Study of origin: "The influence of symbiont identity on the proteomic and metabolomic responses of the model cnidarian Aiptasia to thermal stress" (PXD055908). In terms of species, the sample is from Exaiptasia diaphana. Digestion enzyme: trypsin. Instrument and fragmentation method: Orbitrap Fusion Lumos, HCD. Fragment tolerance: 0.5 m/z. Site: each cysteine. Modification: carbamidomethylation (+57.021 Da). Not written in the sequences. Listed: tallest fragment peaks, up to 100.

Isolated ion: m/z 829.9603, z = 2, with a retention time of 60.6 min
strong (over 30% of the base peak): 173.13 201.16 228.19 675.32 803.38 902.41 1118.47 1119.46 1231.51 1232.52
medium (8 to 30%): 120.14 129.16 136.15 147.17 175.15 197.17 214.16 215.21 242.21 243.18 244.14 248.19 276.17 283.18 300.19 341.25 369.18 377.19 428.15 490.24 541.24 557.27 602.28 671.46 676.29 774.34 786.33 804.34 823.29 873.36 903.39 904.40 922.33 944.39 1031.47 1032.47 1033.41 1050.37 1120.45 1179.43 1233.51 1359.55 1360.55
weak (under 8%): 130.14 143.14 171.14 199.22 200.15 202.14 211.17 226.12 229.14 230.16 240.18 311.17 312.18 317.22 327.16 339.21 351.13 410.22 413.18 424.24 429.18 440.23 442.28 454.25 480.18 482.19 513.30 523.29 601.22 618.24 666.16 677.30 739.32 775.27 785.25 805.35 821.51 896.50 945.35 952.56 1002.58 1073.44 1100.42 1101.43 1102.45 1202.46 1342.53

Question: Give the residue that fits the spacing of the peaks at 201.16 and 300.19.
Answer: Spacing 99.03 -> valine (V), residue mass 99.07.

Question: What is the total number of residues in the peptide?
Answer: The peptide is 15 residues long.

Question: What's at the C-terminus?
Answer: R, that is, arginine.

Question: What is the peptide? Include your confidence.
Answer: TVVQLSEVQGQLTTR
Chance of being right: 0.99
Alternatives: none close

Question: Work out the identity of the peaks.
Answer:
  173.13 a2
  175.15 y1
  201.16 b2
  276.17 y2
  300.19 b3
  377.19 y3
  410.22 b4-H2O
  428.15 b4
  490.24 y4
  513.30 a5
  523.29 b5-H2O
  541.24 b5
  601.22 y5-NH3
  618.24 y5
  671.46 y12-H2O²⁺
  675.32 y6
  676.29 y6 13C
  739.32 b7-H2O
  786.33 y7-NH3
  803.38 y7
  804.34 y7 13C
  902.41 y8
  903.39 y8 13C
  1031.47 y9
  1032.47 y9 13C
  1100.42 y10-H2O
  1101.43 y10-NH3
  1102.45 y10-NH3 13C
  1118.47 y10
  1119.46 y10 13C
  1231.51 y11
  1232.52 y11 13C
  1359.55 y12
  1360.55 y12 13C

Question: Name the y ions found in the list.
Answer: y1, y2, y3, y4, y5, y6, y7, y8, y9, y10, y11 and y12.

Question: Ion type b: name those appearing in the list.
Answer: b2, b3, b4 and b5.

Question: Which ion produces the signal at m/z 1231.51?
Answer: m/z 1231.51 is identified as y11, representing the last 11 residues (LSEVQGQLTTR), charge 1+.

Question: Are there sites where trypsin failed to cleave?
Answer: There are none.